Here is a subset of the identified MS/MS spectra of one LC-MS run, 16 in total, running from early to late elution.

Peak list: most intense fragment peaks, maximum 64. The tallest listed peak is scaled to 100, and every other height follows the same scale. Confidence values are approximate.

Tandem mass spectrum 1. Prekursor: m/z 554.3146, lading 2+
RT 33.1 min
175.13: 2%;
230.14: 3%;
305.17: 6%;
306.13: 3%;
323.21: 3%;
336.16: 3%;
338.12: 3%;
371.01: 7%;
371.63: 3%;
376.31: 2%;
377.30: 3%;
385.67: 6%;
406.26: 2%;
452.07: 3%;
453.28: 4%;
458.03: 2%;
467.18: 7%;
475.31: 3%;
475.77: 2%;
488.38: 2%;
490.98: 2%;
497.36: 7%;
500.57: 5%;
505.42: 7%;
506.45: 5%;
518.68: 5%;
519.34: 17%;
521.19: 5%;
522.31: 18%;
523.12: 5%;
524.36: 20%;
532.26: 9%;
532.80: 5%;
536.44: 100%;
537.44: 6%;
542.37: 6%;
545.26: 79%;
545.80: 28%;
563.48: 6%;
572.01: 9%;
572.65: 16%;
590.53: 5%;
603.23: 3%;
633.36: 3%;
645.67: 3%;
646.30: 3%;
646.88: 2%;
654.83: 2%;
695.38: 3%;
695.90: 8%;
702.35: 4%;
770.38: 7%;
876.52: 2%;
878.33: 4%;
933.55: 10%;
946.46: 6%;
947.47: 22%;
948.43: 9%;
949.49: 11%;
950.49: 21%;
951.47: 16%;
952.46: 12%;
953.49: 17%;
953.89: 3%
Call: [+304.2071]-TVAGHYR, 99%
Peak identities:
y1	175.13
y2	338.12
y3	475.31
y4	532.26
y5	603.23
y6	702.35
b1	406.26
b2	505.42
b4	633.36
b5	770.38
b6	933.55
parent-H2O++	545.26

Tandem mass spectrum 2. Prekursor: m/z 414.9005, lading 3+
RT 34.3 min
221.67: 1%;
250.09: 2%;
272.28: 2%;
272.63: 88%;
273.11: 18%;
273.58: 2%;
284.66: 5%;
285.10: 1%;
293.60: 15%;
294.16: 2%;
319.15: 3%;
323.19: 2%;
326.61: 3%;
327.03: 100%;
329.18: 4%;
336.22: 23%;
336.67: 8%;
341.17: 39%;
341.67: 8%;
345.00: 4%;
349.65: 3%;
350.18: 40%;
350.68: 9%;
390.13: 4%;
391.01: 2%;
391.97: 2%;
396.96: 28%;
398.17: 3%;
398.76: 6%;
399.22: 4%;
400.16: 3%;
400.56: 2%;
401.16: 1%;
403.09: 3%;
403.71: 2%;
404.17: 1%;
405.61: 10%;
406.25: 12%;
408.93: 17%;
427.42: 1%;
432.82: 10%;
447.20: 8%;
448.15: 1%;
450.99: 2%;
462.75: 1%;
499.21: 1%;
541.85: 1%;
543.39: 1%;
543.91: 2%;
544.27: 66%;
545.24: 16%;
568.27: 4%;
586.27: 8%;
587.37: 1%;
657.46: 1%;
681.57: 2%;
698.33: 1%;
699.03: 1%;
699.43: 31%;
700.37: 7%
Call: [+304.2071]-HGSIPGASGR, 99%
Peak identities:
y3	319.15
y4	390.13
y5	447.20
y6	544.27
y6++	272.63
y7++	329.18
b3	586.27
b3++	293.60
b4	699.43
b4++	350.18
b5++	398.76
b3-H2O	568.27
parent-H2O+++	408.93
y5 iso1	448.15
y6 iso1	545.24
b3 iso1	587.37
b4 iso1	700.37

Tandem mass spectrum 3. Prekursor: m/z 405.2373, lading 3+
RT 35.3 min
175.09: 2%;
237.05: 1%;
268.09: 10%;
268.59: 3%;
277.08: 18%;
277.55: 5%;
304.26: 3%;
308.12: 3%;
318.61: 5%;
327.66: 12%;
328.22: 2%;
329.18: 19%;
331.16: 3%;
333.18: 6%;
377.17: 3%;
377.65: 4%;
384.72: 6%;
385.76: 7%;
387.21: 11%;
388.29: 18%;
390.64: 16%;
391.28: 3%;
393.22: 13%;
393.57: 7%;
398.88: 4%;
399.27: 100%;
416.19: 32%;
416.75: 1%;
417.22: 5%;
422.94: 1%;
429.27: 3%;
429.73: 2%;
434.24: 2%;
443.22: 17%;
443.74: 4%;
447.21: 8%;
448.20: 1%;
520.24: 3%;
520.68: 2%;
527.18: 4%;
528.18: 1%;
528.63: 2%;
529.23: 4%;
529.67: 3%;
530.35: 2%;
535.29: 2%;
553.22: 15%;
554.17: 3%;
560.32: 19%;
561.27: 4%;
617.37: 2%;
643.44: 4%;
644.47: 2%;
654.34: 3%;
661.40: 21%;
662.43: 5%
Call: [+304.2071]-AALTHSPGR, 99%
Peak identities:
y3	329.18
y4	416.19
y5	553.22
y5++	277.08
y6	654.34
y6++	327.66
b2	447.21
b3	560.32
b4	661.40
b4++	331.16
b6++	443.22
b8++	520.24
y5-H2O++	268.09
b2-H2O	429.27
b5-H2O++	390.64
parent-H2O+++	399.27
b2 iso1	448.20
y5 iso1	554.17
b3 iso1	561.27
b4 iso1	662.43

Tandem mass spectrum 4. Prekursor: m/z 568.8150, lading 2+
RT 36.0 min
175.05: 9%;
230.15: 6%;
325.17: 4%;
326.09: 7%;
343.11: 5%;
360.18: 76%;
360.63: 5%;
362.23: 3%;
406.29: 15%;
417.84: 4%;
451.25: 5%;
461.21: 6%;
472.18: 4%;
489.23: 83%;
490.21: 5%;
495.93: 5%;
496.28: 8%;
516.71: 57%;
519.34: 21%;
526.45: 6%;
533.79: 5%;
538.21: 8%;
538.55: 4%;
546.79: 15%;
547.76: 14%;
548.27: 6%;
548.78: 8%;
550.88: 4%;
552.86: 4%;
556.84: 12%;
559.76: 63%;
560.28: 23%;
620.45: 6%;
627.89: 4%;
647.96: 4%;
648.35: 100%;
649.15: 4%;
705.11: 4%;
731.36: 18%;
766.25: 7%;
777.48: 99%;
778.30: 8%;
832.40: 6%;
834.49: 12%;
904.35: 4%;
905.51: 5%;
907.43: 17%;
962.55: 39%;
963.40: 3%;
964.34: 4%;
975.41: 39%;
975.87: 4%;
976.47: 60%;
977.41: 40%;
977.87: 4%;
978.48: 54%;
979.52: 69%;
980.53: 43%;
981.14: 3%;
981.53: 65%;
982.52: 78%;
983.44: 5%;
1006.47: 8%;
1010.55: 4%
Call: [+304.2071]-TLEEGQR, 99%
Peak identities:
y1	175.05
y3	360.18
y4	489.23
y6	731.36
b1	406.29
b2	519.34
b3	648.35
b4	777.48
b5	834.49
b6	962.55
y3-NH3	343.11
y4-NH3	472.18
a3	620.45
parent-H2O++	559.76
y4 iso1	490.21
b4 iso1	778.30
b6 iso1	963.40

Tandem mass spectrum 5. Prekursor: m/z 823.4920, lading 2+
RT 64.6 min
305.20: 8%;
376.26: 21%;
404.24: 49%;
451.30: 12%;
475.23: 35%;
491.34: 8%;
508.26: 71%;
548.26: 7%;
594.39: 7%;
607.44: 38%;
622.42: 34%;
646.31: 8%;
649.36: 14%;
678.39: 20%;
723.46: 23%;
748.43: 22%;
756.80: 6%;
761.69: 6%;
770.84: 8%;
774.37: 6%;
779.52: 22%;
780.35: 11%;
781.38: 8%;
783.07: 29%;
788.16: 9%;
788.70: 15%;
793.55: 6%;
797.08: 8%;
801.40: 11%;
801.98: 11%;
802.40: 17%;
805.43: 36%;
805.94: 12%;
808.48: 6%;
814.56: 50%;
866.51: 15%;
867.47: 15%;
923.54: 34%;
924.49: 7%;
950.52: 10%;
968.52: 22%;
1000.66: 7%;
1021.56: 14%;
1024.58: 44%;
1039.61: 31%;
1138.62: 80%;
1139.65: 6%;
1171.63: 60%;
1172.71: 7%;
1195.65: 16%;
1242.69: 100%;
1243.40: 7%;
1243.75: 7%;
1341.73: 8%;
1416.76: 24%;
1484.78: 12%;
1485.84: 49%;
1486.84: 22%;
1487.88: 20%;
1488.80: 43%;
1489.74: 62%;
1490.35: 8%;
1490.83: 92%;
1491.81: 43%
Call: [+304.2071]-VAFTGSTAVGK[+304.2071], 99%
Peak identities:
y1	451.30
y2	508.26
y3	607.44
y4	678.39
y5	779.52
y6	866.51
y7	923.54
y8	1024.58
y9	1171.63
y10	1242.69
b1	404.24
b2	475.23
b3	622.42
b4	723.46
b6	867.47
b7	968.52
b8	1039.61
b9	1138.62
b10	1195.65
y2-NH3	491.34
b7-H2O	950.52
b8-H2O	1021.56
a1	376.26
a3	594.39
parent-H2O++	814.56
y7 iso1	924.49
b9 iso1	1139.65
y9 iso1	1172.71

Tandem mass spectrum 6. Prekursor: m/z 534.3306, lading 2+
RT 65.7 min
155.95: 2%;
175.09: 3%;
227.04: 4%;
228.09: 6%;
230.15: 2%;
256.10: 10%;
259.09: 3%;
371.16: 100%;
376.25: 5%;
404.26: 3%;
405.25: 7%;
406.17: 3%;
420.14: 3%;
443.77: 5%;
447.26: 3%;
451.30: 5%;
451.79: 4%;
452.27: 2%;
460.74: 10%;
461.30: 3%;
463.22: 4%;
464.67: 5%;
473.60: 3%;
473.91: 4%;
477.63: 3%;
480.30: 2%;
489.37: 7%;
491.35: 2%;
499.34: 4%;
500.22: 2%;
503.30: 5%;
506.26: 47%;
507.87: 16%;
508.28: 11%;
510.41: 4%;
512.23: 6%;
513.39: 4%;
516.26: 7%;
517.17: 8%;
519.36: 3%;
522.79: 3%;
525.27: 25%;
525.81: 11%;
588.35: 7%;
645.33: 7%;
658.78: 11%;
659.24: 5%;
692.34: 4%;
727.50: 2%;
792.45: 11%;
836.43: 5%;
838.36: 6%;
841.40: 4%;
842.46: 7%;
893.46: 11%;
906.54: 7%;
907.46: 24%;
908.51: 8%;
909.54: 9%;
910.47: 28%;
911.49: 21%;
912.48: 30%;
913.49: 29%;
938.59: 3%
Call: [+304.2071]-ALVGFTR, 90%
Peak identities:
y1	175.09
y4	480.30
y6	692.34
b1	376.25
b2	489.37
b3	588.35
b4	645.33
b5	792.45
b6	893.46
y2-NH3	259.09
y3-H2O	405.25
y4-NH3	463.22
a2	461.30
parent-H2O++	525.27

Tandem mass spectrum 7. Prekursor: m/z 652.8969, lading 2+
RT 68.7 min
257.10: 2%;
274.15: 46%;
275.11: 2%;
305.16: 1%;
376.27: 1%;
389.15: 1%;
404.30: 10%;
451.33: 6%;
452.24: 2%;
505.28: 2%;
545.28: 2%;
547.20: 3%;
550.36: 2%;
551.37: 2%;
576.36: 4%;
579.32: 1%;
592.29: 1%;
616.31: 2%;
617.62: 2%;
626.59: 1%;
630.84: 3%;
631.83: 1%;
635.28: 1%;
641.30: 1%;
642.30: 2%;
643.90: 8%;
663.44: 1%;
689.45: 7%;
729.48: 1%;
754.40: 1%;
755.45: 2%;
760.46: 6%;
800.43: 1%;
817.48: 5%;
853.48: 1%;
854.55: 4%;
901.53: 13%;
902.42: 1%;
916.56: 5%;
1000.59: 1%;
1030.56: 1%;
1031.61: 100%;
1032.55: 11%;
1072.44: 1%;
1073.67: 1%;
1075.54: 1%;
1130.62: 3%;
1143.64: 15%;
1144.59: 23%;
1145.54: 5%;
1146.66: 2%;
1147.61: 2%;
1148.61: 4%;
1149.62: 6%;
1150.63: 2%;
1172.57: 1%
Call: [+304.2071]-VTALAGVDVR, 99%
Peak identities:
y2	274.15
y3	389.15
y6	616.31
y9	901.53
y9++	451.33
b1	404.30
b2	505.28
b3	576.36
b4	689.45
b5	760.46
b6	817.48
b7	916.56
b8	1031.61
b9	1130.62
parent-H2O++	643.90
y9 iso1	902.42
b8 iso1	1032.55

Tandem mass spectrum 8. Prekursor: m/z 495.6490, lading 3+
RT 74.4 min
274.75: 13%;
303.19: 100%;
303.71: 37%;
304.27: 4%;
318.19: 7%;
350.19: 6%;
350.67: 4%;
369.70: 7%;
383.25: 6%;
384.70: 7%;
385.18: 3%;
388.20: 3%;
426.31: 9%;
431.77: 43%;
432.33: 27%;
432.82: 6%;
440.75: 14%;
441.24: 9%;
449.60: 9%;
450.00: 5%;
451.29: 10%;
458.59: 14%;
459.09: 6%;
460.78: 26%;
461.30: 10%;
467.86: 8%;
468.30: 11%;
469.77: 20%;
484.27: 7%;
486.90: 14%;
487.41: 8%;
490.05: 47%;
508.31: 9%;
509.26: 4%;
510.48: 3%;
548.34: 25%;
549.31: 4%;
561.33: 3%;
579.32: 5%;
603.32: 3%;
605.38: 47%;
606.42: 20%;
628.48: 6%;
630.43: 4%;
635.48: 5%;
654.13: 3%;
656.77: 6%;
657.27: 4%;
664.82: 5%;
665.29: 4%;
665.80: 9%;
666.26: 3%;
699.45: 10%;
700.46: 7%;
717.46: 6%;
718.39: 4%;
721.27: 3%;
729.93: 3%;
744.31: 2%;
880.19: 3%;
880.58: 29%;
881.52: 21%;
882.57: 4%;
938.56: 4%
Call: [+304.2071]-LVISYPGK[+304.2071], 98%
Peak identities:
y1	451.29
y2	508.31
y3	605.38
y3++	303.19
y4++	384.70
b3	630.43
b4	717.46
b5	880.58
b5++	440.75
b4-H2O	699.45
b5-H2O++	431.77
y2 iso1	509.26
y3 iso1	606.42
b5 iso1	881.52

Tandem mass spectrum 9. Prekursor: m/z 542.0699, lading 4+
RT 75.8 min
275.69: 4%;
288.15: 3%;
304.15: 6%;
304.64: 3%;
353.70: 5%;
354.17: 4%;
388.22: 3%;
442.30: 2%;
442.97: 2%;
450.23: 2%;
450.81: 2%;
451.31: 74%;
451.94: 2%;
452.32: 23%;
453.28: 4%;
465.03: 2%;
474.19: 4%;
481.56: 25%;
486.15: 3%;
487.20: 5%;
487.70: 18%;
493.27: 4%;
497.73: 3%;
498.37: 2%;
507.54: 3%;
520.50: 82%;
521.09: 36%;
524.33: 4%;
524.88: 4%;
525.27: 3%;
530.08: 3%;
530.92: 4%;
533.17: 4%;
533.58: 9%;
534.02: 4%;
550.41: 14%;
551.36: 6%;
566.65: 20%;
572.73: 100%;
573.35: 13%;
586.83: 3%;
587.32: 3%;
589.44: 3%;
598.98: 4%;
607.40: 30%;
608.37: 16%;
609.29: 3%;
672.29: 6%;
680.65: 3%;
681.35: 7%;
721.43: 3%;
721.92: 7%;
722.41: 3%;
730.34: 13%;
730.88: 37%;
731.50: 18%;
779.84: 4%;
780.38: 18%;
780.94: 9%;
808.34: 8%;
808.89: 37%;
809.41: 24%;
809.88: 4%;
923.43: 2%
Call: [+304.2071]-VTHDQFGLGTVVGVK[+304.2071], 90%
Peak identities:
y1	451.31
y2	550.41
y3	607.40
b11++	730.88
b12++	780.38
b13++	808.89
y2 iso1	551.36

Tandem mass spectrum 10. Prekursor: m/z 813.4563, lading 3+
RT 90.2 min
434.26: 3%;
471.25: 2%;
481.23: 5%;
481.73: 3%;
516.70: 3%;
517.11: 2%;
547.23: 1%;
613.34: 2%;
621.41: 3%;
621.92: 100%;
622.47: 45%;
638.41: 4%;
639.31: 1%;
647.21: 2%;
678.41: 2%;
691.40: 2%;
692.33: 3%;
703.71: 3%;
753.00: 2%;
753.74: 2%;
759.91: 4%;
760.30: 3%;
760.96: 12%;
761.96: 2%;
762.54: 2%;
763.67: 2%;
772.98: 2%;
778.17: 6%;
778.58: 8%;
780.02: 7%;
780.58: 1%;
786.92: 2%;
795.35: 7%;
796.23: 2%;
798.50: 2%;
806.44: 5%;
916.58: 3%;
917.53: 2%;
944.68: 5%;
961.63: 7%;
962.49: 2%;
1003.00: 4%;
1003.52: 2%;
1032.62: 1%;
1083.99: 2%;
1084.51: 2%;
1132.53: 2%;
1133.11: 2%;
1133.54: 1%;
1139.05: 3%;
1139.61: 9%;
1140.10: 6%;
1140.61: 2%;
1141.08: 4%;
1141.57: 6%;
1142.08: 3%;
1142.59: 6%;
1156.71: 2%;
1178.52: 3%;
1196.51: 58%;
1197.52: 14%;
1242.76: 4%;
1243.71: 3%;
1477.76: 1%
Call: [+304.2071]-ELGSDTSSDPLAPLLPLRPR, 99%
Peak identities:
y5	638.41
y8	961.63
y11	1242.76
y11++	621.92
y19++	1003.00
b1	434.26
b4	691.40
b5	806.44
b9	1196.51
b12	1477.76
y5-NH3	621.41
y8-NH3	944.68
b9-H2O	1178.52
y5 iso1	639.31
y8 iso1	962.49
b9 iso1	1197.52
y11 iso1	1243.71

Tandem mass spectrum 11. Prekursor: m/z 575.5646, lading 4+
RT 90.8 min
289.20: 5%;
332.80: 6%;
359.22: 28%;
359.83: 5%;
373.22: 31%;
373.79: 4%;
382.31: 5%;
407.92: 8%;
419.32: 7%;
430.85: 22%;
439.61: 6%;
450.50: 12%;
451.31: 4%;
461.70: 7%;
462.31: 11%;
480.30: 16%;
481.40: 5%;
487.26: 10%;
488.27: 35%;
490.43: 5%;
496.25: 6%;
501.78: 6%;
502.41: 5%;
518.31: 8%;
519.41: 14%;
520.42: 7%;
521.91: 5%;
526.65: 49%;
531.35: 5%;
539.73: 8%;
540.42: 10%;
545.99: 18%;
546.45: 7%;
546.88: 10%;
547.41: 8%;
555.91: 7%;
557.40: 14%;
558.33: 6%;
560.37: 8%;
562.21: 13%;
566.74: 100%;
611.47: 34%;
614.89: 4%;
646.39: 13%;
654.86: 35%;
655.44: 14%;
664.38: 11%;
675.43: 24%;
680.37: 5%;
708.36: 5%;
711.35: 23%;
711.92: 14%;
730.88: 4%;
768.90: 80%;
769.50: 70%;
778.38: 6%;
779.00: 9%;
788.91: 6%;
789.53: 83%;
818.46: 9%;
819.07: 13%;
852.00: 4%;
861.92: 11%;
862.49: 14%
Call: [+304.2071]-NTGSVDLSWLTLEVPAHR, 99%
Peak identities:
y4	480.30
y6	708.36
y9++	518.31
y10++	611.47
y11++	654.86
y12++	711.35
y13++	768.90
y14++	818.46
y15++	861.92
b1	419.32
b4	664.38
y5-NH3	562.21
y4 iso1	481.40

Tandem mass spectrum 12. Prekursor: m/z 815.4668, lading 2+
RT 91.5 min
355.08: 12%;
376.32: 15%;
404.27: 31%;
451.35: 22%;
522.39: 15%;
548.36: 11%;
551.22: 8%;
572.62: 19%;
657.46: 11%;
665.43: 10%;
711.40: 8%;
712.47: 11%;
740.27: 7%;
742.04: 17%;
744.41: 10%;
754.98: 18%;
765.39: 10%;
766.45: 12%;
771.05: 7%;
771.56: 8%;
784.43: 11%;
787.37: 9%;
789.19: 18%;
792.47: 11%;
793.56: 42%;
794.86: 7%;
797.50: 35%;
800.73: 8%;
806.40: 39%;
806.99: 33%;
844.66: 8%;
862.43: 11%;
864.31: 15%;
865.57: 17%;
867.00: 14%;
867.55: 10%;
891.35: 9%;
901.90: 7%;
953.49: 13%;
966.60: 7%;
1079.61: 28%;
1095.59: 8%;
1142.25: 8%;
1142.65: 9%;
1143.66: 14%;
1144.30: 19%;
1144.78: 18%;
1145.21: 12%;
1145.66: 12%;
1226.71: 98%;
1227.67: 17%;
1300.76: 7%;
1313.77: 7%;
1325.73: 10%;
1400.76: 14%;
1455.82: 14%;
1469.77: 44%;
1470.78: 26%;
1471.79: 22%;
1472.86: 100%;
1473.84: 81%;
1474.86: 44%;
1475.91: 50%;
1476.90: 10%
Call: [+304.2071]-VFNTVTFLSAAR, 99%
Peak identities:
y7	765.39
y10	1079.61
y11	1226.71
b3	665.43
b4	766.45
b5	865.57
b6	966.60
b9	1313.77
b11	1455.82
b7-H2O	1095.59
a1	376.32
y4 or b1	404.27
parent-H2O++	806.40
y11 iso1	1227.67

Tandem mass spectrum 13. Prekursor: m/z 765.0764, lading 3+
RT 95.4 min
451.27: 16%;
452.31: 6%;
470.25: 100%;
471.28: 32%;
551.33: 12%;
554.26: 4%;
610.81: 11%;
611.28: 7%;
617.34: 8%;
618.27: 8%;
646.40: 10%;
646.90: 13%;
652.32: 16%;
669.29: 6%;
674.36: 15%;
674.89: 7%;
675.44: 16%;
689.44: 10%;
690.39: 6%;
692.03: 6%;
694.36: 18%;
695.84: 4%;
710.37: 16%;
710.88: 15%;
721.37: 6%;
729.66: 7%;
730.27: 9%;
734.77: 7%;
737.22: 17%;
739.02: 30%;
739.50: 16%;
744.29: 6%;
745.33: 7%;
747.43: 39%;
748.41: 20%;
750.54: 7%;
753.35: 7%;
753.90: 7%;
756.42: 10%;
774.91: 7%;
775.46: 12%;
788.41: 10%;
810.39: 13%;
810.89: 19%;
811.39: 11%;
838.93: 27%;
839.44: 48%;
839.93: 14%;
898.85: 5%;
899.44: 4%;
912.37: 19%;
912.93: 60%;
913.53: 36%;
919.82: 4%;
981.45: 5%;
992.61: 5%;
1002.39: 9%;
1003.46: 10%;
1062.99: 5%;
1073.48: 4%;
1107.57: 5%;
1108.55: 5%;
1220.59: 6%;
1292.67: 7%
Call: [+304.2071]-DLGVVGFDIAGAEAGFPPTR, 99%
Peak identities:
y4	470.25
y5	617.34
y6	674.36
y7	745.33
y10	1002.39
y11	1073.48
y15++	753.35
b4	689.44
b5	788.41
b7	992.61
b8	1107.57
b9	1220.59
b10++	646.40
b11++	674.89
b12++	710.37
b13++	774.91
b14++	810.89
b15++	839.44
b16++	912.93
y4 iso1	471.28
b8 iso1	1108.55

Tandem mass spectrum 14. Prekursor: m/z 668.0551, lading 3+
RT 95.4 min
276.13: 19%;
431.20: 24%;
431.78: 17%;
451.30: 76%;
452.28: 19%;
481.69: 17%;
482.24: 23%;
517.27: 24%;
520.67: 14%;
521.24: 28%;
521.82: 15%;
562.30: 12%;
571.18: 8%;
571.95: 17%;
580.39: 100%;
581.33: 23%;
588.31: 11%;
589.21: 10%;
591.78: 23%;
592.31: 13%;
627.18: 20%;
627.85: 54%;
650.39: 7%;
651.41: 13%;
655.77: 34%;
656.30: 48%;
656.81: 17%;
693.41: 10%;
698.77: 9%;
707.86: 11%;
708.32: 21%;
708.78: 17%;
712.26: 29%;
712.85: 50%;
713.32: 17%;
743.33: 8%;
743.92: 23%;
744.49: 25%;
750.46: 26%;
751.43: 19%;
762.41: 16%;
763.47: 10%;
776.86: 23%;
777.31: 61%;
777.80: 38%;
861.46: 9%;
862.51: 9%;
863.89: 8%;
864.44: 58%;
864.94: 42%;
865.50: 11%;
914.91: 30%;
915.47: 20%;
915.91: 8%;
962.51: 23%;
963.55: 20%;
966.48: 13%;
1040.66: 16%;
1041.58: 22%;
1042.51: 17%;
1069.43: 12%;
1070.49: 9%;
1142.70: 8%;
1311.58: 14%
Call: [+304.2071]-TAADVVTPELIAQLTR, 90%
Peak identities:
y2	276.13
y4	517.27
y5	588.31
y9	1040.66
y9++	520.67
b5	762.41
b6	861.46
b7	962.51
b10++	651.41
b11++	708.32
b12++	743.92
b14++	864.44
b15++	914.91
b5-H2O	744.49
b8-H2O	1041.58
y10++ or y5-NH3	571.18
b8-H2O iso1	1042.51

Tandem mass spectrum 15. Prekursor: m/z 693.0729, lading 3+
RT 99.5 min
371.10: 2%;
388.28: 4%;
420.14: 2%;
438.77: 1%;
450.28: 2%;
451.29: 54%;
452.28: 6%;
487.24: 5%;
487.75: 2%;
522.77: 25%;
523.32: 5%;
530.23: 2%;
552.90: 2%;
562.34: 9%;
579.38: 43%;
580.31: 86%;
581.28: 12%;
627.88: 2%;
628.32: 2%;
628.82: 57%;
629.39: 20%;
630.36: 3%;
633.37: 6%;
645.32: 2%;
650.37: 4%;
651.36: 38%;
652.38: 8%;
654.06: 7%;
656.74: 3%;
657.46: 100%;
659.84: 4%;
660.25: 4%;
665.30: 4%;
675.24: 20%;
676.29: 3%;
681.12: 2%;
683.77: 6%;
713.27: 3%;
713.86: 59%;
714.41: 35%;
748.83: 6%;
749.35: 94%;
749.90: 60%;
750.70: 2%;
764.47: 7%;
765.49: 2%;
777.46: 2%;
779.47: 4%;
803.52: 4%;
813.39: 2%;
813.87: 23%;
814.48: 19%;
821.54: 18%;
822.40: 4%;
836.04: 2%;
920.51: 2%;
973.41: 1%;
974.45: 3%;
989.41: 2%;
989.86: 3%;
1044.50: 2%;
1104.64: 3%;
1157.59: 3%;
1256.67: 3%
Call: [+304.2071]-DPDEVIALVGLAEK[+304.2071], 99%
Peak identities:
y1	451.29
y2	580.31
y3	651.36
y4	764.47
y5	821.54
y6	920.51
y8	1104.64
y8++	552.90
b7	1044.50
b7++	522.77
b8	1157.59
b8++	579.38
b9	1256.67
b9++	628.82
b10++	657.46
b11++	713.86
b12++	749.35
b13++	813.87
y2-H2O	562.34
y3-H2O	633.37
y5-H2O	803.52
y1 iso1	452.28
y2 iso1	581.28
y3 iso1	652.38
y4 iso1	765.49
y5 iso1	822.40

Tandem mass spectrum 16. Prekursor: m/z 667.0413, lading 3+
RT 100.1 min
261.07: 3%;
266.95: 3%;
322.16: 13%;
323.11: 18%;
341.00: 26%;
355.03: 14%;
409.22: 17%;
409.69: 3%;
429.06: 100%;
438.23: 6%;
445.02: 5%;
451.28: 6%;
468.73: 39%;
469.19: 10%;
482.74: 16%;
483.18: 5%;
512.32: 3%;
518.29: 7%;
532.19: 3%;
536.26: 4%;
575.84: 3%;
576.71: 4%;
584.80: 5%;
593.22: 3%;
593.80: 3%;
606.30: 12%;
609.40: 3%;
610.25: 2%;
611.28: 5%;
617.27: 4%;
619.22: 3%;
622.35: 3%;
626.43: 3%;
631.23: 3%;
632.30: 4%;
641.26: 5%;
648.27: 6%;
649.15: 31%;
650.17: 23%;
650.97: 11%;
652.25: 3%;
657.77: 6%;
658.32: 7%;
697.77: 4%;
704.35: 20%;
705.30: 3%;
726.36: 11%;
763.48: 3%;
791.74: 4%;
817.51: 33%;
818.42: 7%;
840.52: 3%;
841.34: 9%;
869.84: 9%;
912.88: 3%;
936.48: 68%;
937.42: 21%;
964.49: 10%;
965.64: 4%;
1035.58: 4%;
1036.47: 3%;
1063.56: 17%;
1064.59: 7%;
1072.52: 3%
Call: [+304.2071]-GVGADLFVPLDHWLR, 99%
Peak identities:
y4	611.28
y5	726.36
y7	936.48
y7++	468.73
y8	1035.58
y10++	648.27
b5	704.35
b6	817.51
b6++	409.22
b7	964.49
b7++	482.74
b8	1063.56
b12++	763.48
b5 iso1	705.30
b6 iso1	818.42
y7 iso1	937.42
b7 iso1	965.64
y8 iso1	1036.47
b8 iso1	1064.59

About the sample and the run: Sample source (organism): Streptomyces formicae. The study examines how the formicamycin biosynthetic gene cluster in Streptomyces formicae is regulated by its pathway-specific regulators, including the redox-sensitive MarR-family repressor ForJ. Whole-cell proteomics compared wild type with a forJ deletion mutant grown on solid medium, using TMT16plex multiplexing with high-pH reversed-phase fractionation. Sample details: material: whole-cell biomass; medium: SFM agar; time: 5 days growth. The proteins had been digested by trypsin. Peptides were fragmented with CID and the spectra were recorded on Orbitrap Eclipse. Fragment tolerance: 0.5 m/z.